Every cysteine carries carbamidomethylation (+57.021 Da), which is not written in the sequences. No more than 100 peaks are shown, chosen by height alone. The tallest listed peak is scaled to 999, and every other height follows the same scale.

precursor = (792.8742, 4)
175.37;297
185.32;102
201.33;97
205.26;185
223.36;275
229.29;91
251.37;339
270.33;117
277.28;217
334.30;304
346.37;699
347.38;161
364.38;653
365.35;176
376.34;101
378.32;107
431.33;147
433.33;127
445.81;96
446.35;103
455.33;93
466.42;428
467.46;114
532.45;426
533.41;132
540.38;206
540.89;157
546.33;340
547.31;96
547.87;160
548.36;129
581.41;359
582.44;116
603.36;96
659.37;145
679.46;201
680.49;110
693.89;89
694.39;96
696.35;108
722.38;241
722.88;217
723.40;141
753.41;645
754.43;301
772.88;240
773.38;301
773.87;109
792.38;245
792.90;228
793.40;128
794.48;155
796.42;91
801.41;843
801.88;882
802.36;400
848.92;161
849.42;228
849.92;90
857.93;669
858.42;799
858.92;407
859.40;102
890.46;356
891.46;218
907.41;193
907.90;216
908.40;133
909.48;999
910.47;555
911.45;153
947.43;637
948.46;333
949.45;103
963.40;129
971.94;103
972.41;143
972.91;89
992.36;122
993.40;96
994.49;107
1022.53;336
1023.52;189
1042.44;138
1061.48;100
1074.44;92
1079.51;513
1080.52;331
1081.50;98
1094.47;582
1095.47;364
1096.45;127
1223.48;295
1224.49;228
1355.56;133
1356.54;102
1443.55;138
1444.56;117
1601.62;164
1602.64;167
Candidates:
#1 HIIPAFDDLGM(+15.99)EVIGTGYEFGHGDDYKR | 99%
Modifications: oxidation on M11
Calculated monoisotopic mass: 3167.4659 Da
Matched intensity: 59%
Bonds covered: 22 of 27
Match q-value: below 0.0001
Observed mass: 3167.468 Da
Order not fixed by the main ion series: H1-I2, P4-A5, Y26-R28
Assignments:
251.37  b_2
346.37  b_3-H2O
364.38  b_3
365.35  b_3 13C
445.81  y_7++
455.33  b_8++
466.42  y_3
467.46  y_3 13C
532.45  b_5
533.41  b_5 13C
540.38  b_10++
547.87  y_9++
581.41  y_4
582.44  y_4 13C
679.46  b_6
680.49  b_6 13C
693.89  y_11++
696.35  y_5
722.38  y_12++
753.41  y_6
754.43  y_6 13C
772.88  y_13++
801.41  y_14++
857.93  y_15++
890.46  y_7
907.90  y_16++
909.48  b_8
910.47  b_8 13C
947.43  y_8
948.46  y_8 13C
972.41  y_17++
1022.53  b_9
1023.52  b_9 13C
1074.44  y_19++
1079.51  b_10
1080.52  b_10 13C
1094.47  y_9
1095.47  y_9 13C
1223.48  y_10
1224.49  y_10 13C
1355.56  b_12
1356.54  b_12 13C
1443.55  y_12
1444.56  y_12 13C
1601.62  y_14
1602.64  y_14 13C

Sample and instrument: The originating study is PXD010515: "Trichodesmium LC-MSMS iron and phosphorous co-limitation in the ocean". Species: Trichodesmium erythraeum IMS101. Recorded for this sample: strain: IMS101. Proteins were proteolysed with trypsin. MS used: Orbitrap Fusion. MS2 resolution: low (0.5 m/z tolerance).